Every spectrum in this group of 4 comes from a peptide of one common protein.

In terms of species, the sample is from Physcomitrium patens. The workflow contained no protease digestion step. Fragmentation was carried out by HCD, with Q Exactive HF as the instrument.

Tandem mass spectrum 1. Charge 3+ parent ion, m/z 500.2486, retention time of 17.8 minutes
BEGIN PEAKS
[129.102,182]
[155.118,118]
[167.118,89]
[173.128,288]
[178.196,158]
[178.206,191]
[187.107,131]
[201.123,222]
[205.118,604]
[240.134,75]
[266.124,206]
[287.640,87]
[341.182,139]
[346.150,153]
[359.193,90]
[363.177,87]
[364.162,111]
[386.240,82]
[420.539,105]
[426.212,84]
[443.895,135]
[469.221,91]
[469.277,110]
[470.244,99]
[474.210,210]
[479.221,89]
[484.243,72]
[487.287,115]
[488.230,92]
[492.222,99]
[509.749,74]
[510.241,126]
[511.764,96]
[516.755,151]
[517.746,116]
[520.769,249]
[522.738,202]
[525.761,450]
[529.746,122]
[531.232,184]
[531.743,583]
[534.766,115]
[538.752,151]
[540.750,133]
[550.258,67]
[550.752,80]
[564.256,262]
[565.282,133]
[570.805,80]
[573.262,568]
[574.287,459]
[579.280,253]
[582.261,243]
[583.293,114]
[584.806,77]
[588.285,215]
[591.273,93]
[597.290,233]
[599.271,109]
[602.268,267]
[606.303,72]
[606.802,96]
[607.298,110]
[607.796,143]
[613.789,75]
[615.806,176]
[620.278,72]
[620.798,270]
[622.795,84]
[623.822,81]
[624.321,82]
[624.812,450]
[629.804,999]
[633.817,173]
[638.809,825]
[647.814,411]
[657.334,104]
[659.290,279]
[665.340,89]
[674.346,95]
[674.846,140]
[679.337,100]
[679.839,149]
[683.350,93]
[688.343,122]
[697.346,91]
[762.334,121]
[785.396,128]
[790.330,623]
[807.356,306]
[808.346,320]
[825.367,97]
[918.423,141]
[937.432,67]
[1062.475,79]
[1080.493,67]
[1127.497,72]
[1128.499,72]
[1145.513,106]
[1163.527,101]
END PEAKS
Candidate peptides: {"EPHQGAGMKGSITVS": "99%"}
Annotation: 205.118 is y2 +VS; 364.162 is b3 +EPH; 492.222 is b4 +Q; 620.278 is b6 +GA; 808.346 is b8 +GM; 1080.493 is b11 +KGS; 540.750 is b11²⁺; 597.290 is b12²⁺ +I; 647.814 is b13²⁺ +T; 697.346 is b14²⁺ +V; 187.107 is y2-H2O; 346.150 is b3-H2O; 474.210 is b4-H2O; 531.232 is b5-H2O; 266.124 is b5-H2O²⁺; 602.268 is b6-H2O; 659.290 is b7-H2O; 790.330 is b8-H2O; 918.423 is b9-H2O; 488.230 is b10-H2O²⁺; 1062.475 is b11-H2O; 531.743 is b11-H2O²⁺; 588.285 is b12-H2O²⁺; 638.809 is b13-H2O²⁺; 688.343 is b14-H2O²⁺; 359.193 is int(GSIT); 363.177 is int(PHQ); 386.240 is int(KGSI)

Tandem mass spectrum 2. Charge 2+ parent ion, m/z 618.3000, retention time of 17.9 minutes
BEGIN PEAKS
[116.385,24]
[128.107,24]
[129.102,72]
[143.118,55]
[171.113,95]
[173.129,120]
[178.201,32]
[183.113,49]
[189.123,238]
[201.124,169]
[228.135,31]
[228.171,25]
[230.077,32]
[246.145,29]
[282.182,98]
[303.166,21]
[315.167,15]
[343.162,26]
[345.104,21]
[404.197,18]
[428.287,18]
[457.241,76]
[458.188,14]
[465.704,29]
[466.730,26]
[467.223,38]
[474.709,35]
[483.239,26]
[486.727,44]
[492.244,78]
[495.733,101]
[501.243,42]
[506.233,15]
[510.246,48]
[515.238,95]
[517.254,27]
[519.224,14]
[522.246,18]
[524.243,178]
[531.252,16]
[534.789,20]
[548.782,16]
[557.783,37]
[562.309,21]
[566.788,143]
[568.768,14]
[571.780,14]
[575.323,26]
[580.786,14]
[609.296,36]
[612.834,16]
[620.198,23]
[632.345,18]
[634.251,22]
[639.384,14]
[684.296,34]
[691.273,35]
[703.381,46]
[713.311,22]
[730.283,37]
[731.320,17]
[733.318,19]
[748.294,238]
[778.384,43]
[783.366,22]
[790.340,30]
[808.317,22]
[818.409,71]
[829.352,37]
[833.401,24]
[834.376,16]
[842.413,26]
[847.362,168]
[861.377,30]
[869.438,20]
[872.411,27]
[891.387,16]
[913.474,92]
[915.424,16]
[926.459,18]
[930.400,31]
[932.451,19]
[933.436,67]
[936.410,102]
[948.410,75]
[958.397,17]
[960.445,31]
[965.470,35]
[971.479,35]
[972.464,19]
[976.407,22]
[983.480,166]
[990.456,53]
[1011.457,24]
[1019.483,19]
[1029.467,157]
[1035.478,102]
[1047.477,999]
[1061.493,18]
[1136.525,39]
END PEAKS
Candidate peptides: {"VTVKM(+15.99)GADDGGLG": "99%"}
Annotation: 189.123 is y2 +LG; 246.145 is y3 +G; 303.166 is y4 +G; 808.317 is y9; 936.410 is y10 +K; 1035.478 is y11 +V; 1136.525 is y12 +T; 568.768 is y12²⁺; 201.124 is b2 +VT; 428.287 is b4 +VK; 575.323 is b5 +M(+15.99); 632.345 is b6 +G; 703.381 is b7 +A; 818.409 is b8 +D; 933.436 is b9 +D; 467.223 is b9²⁺; 990.456 is b10 +G; 495.733 is b10²⁺; 1047.477 is b11 +G; 524.243 is b11²⁺; 580.786 is b12²⁺ +L; 171.113 is y2-H2O; 228.135 is y3-H2O; 872.411 is y10-CH4SO; 971.479 is y11-CH4SO; 183.113 is b2-H2O; 282.182 is b3-H2O; 639.384 is b7-CH4SO; 869.438 is b9-CH4SO; 915.424 is b9-H2O; 926.459 is b10-CH4SO; 486.727 is b10-H2O²⁺; 983.480 is b11-CH4SO; 1029.467 is b11-H2O; 515.238 is b11-H2O²⁺; 571.780 is b12-H2O²⁺; 173.129 is a2; 1019.483 is a11; 609.296 is precursor-H2O²⁺; 228.171 is int(VK); 230.077 is int(DGG); 343.162 is int(DGGL); 345.104 is int(DDGG); 404.197 is int(KM(+15.99)GA)

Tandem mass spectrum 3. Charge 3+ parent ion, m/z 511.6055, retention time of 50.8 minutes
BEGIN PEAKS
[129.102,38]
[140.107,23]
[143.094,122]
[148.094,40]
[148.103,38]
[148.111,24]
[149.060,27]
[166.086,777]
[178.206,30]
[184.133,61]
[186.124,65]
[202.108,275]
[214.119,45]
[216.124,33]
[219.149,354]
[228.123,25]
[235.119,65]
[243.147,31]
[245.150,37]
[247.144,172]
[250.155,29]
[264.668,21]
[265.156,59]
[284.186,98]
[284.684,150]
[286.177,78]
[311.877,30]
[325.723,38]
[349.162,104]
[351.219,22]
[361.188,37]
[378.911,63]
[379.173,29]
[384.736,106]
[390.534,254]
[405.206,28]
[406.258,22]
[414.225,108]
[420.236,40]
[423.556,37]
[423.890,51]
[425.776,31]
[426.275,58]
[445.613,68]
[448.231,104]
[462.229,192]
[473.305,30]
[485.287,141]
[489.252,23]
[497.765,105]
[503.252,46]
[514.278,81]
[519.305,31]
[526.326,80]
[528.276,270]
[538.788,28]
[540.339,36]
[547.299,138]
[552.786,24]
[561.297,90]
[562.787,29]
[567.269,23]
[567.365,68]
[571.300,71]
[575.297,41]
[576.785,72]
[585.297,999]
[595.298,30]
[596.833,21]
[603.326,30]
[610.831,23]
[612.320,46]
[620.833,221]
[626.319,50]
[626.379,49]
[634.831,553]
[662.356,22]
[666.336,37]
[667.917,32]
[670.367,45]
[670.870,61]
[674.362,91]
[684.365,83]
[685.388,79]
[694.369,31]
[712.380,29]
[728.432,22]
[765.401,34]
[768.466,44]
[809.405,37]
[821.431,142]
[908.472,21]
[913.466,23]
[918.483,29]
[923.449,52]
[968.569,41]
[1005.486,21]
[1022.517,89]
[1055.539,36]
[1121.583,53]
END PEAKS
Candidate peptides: {"FVNNKAFPHNVVF": "99%"}
Annotation: 166.086 is y1 +F; 265.156 is y2 +V; 712.380 is y6; 247.144 is b2 +FV; 361.188 is b3 +N; 603.326 is b5 +NK; 674.362 is b6 +A; 821.431 is b7 +F; 918.483 is b8 +P; 1055.539 is b9 +H; 528.276 is b9²⁺; 585.297 is b10²⁺ +N; 634.831 is b11²⁺ +V; 684.365 is b12²⁺ +V; 913.466 is y8-NH3; 576.785 is b10-NH3²⁺; 626.319 is b11-NH3²⁺; 219.149 is a2; 186.124 is int(VN-CO); 214.119 is int(VN); 235.119 is int(PH); 243.147 is int(NK); 349.162 is int(PHN); 448.231 is int(PHNV); 547.299 is int(PHNVV)

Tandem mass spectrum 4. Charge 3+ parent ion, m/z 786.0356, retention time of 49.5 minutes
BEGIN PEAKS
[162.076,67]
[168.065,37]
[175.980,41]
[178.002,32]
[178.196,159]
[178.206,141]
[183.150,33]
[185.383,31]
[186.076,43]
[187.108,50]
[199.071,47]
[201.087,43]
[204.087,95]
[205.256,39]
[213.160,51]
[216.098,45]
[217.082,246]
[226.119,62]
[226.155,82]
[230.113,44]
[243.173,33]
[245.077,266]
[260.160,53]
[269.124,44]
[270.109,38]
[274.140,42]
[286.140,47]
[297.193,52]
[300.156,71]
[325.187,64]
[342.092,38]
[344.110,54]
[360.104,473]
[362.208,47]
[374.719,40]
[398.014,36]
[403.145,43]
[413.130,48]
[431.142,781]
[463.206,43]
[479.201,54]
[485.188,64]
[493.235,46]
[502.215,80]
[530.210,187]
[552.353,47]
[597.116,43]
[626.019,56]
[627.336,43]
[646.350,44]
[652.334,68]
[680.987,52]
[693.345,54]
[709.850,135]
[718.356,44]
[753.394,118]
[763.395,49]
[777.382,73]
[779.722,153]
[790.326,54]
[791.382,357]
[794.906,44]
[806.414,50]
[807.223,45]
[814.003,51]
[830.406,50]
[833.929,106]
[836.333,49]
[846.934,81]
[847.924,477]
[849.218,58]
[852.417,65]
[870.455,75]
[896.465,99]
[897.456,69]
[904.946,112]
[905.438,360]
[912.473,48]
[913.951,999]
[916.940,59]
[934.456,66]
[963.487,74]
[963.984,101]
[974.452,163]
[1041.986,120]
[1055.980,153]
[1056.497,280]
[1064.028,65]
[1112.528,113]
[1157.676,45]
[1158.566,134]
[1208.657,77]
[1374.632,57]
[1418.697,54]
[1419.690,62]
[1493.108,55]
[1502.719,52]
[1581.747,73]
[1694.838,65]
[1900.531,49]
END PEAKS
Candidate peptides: {"DEDAVPAGVKVEELNHEDYLN": "99%"}
Annotation: 1374.632 is y11; 1502.719 is y12 +K; 913.951 is y16²⁺; 963.487 is y17²⁺ +V; 245.077 is b2 +DE; 360.104 is b3 +D; 431.142 is b4 +A; 530.210 is b5 +V; 852.417 is b16²⁺; 916.940 is b17²⁺ +E; 974.452 is b18²⁺ +D; 1055.980 is b19²⁺ +Y; 1112.528 is b20²⁺ +L; 904.946 is y16-H2O²⁺; 905.438 is y16-NH3²⁺; 342.092 is b3-H2O; 413.130 is b4-H2O; 718.356 is b14-NH3²⁺; 217.082 is a2; 403.145 is a4; 502.215 is a5; 226.119 is int(PAG); 286.140 is int(DAV); 325.187 is int(VPAG); 552.353 is int(PAGVKV); 963.984 is y17²⁺ M+1

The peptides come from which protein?
Plastocyanin (LOC112295042, A9RDX6).

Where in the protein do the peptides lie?
VTVKMGADDGGLG (70-82), FVNNKAFPHNVVF (98-110), DEDAVPAGVKVEELNHEDYLN (111-131), EPHQGAGMKGSITVS (152-166).

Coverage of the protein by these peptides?
The sequence coverage is 62 of 166 residues, equal to 37%.